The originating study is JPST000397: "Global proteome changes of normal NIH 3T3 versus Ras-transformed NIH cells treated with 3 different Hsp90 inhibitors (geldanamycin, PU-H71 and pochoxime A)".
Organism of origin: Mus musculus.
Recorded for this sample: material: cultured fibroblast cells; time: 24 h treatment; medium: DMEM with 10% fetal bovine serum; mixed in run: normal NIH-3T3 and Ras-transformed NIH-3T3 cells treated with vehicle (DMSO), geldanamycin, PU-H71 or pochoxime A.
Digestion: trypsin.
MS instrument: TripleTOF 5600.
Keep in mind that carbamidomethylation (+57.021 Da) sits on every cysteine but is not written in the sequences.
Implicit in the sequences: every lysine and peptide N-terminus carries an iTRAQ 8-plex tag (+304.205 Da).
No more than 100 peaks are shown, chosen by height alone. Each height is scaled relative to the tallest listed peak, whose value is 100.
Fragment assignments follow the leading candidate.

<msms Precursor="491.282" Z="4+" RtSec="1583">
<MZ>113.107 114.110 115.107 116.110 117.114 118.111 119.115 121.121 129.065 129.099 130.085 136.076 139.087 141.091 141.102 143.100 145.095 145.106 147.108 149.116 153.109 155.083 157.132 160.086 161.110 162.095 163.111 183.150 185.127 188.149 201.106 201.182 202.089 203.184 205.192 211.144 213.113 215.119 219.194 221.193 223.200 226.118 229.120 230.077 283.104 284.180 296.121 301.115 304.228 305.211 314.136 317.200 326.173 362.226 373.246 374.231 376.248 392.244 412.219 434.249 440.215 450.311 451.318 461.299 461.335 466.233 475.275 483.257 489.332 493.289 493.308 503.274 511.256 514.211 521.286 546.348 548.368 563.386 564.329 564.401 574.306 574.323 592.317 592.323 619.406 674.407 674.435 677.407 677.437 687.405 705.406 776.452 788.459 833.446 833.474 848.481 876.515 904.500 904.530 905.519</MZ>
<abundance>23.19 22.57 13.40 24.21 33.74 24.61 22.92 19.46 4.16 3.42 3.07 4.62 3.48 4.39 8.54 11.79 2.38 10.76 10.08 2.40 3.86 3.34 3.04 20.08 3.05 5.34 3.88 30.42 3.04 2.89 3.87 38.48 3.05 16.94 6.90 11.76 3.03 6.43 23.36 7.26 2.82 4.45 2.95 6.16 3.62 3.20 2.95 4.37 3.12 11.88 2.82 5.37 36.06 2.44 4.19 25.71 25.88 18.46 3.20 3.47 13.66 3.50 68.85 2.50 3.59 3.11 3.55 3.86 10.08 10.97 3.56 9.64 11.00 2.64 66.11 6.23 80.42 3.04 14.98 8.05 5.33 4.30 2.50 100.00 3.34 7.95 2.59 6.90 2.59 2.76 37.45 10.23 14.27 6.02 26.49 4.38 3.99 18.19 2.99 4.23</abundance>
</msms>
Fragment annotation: 451.318: y1, 548.368: y2, 619.406: y3, 848.481: y5, 392.244: b1, 521.286: b2, 592.323: b3, 705.406: b4, 904.500: b7, 503.274: b2-H2O, 493.289: a2, 564.329: a3, 129.065: internal AG, 157.132: internal AL-CO, 183.150: internal PL-CO, 185.127: internal AL, 211.144: internal PL, 226.118: internal GAP, 229.120: internal LD, 230.077: internal DN, 301.115: internal DNA, 326.173: internal PLD, 440.215: internal PLDN, 305.211: cleaved tag, 113.107: reporter ion, 114.110: reporter ion, 115.107: reporter ion, 116.110: reporter ion, 117.114: reporter ion, 118.111: reporter ion, 119.115: reporter ion, 121.121: reporter ion
Candidate peptides:
1. SEALAGAPLDNAPK: very strong, 99%
Chemical formula: C72[13C]14H144N22[15N]2O27 | Monoisotopic mass: 1961.1043 Da | Matched intensity: 61% | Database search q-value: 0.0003 | Protein: Large ribosomal subunit protein bL12m (Mrpl12, Q9DB15) | Stretches of unproven order: A5-A7, P8-L9, D10-N11